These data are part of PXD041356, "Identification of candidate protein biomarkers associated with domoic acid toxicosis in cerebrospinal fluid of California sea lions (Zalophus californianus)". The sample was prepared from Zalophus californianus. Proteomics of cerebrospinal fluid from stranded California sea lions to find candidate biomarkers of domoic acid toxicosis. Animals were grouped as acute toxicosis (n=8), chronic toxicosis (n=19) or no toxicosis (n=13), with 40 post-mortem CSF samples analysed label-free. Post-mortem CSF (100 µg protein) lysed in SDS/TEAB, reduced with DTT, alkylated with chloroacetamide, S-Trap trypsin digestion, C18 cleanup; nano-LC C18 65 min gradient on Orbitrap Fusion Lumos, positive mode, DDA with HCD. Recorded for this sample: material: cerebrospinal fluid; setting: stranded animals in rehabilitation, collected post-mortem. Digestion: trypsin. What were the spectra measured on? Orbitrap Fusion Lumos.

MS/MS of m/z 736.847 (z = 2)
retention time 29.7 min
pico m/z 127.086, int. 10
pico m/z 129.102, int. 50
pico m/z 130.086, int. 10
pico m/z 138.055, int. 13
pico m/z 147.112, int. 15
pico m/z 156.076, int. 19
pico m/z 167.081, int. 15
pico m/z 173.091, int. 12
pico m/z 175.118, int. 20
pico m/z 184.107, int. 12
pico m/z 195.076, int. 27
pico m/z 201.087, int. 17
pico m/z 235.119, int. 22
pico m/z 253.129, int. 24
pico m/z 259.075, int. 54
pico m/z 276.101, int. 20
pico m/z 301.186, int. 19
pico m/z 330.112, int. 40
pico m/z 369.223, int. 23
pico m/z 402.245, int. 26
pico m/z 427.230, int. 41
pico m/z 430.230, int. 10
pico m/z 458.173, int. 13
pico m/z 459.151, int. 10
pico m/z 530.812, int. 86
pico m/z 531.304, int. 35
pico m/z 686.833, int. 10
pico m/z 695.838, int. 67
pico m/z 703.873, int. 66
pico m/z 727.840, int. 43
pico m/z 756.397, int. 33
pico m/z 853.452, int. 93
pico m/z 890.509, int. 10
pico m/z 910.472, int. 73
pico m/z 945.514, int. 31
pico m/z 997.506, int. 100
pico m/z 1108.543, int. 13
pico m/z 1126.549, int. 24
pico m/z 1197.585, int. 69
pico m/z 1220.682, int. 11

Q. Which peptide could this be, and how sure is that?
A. QM(ox)AESGPPQEGGLR
How sure: almost certain, 99%

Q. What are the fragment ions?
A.
y1	175.118
y4	402.245
y7	756.397
y8	853.452
y8^2+	427.230
y9	910.472
y10	997.506
y11	1126.549
y12	1197.585
b2	276.101
y11-H2O	1108.543
b2-NH3	259.075
b3-NH3	330.112
b4-H2O	458.173
b4-NH3	459.151
p-H2O^2+	727.840
internal AE-CO	173.091
internal AE	201.087